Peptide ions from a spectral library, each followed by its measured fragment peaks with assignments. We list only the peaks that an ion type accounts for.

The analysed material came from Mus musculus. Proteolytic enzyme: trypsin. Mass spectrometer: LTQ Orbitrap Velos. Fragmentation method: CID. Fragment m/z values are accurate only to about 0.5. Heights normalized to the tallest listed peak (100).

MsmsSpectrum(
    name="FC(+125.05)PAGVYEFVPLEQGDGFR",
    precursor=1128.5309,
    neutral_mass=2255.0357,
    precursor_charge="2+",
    x=[679.21, 700.38, 808.28, 863.40, 941.02, 992.31, 1018.44, 1019.35, 1117.41, 1139.45, 1210.52, 1220.46, 1238.44, 1239.51, 1264.58, 1265.67, 1393.59, 1394.57, 1448.67, 1556.60, 1557.64, 1712.67],
    relInt=[5, 10, 4, 10, 49, 6, 100, 25, 11, 3, 8, 5, 48, 9, 16, 4, 11, 4, 3, 32, 11, 6],
    ann=["y6", "b6", "y7", "b7", "y17^2", "b8", "y9", "y9+i", "y10", "b9", "a10", "b10-H2O", "b10", "b10+i", "y11", "y11+i", "y12", "y12+i", "b12", "y13", "y13+i", "y15"]
)
Match confidence: 0.99